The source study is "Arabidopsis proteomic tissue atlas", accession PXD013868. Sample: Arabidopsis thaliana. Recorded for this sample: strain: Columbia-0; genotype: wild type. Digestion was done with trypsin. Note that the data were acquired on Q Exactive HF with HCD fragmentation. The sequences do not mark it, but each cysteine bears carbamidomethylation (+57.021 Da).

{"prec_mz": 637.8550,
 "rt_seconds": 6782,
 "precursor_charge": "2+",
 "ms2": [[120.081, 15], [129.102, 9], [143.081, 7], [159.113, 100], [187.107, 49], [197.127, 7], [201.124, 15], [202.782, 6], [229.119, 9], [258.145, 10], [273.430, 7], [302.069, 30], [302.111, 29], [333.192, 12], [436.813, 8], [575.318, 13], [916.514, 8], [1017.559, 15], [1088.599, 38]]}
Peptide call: SVATDLLEIWK
Confidence: confident, 99%
Other possibilities: nothing close
Modifications: none
Molecular formula: C59H95N13O18
Mass error: +2.9 ppm
Bond coverage: 5 of 10
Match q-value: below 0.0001
Order not shown by the fragments: S1-V2, D5-L7, E8-I9, W10-K11
What each peak is:
y2: 333.19
y4: 575.32
y7: 916.51
y8: 1017.56
y9: 1088.60
b2: 187.11
b3: 258.15
y1-18: 129.10
a2: 159.11
DL-28 internal: 201.12
DL internal: 229.12